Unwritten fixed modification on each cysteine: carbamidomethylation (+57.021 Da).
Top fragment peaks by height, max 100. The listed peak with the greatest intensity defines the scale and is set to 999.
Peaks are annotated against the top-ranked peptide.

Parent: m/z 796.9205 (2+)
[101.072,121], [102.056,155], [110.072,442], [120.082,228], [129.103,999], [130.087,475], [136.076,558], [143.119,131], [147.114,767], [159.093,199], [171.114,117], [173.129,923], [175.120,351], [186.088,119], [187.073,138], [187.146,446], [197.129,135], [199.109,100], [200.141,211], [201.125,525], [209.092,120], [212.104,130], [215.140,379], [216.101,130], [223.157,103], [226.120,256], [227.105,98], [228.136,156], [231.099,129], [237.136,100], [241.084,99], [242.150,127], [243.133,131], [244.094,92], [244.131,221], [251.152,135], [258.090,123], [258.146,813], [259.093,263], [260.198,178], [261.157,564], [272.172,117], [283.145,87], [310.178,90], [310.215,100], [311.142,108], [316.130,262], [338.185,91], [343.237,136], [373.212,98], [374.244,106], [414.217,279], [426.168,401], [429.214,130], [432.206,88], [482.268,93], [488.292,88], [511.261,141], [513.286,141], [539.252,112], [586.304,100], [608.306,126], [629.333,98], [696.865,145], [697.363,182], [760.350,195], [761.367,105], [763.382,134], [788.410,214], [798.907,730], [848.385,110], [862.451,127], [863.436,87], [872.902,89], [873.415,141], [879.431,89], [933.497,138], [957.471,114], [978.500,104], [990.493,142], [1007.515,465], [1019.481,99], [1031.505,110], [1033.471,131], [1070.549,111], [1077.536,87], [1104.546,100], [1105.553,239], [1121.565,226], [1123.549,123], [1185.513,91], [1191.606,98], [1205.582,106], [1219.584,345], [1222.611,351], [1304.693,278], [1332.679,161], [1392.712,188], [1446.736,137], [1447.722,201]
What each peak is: y1-18 (129.10) | y1-17 (130.09) | y1 (147.11) | a2 (173.13) | b2 (201.13) | y2-17 (244.13) | b3 (258.15) | y2 (261.16) | y3 (374.24) | y4 (488.29) | y13^2 (696.87) | y13^2 iso1 (697.36) | prec-17^2 (788.41) | y9-17 (990.49) | y9 (1007.52) | y10-17 (1104.55) | b11 (1105.55) | y10 (1121.57) | a12 (1191.61) | y11-17 (1205.58) | b12 (1219.58) | y11 (1222.61) | a13 (1304.69) | b13 (1332.68) | y13 (1392.71) | b14 (1446.74)
Peptide matches:
1) SLGLTNPGTIENLNK with a sodium ion in place of a proton (+21.982 Da) (unlocalised)	strong, 90%
From protein: Translocase of outer membrane 40 kDa subunit (TOM40, Q5AH14); Protein positions: 58-72; Observed mass: 1591.826 Da

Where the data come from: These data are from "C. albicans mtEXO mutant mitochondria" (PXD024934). Source species: Candida albicans. Recorded for this sample: material: isolated mitochondria; extract: FASP trypsin digest. Cleaved with trypsin. Peptides were fragmented with HCD and the spectra were recorded on LTQ Orbitrap Elite.